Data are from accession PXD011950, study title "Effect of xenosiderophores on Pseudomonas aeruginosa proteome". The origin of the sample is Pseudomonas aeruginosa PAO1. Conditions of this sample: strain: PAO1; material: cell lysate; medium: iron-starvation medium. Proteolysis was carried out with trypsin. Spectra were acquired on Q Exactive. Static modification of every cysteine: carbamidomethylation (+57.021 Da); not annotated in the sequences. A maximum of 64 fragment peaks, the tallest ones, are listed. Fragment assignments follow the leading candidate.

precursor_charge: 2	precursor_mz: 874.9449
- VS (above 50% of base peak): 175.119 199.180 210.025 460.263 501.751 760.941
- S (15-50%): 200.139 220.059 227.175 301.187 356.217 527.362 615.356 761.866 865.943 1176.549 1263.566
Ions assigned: {"175.119": "y(1) +R", "460.263": "y(3) +RE", "501.751": "y(8)^2", "761.866": "y(12)^2", "227.175": "b(2) +LI", "356.217": "b(3) +E", "1263.566": "y(10)-NH3", "199.180": "a(2)", "865.943": "precursor-H2O^2"}
Rank 1: LIELYDEQGIDRER
ID confidence: good
Formula: C75H121N21O27 | Precursor error: +0.7 ppm | Cleavages seen: 5 of 13 | Taxon: Pseudomonas aeruginosa | Neutral mass: 1747.875 Da | Residues the ladder does not order: L4-D6, E7-D11, R12-E13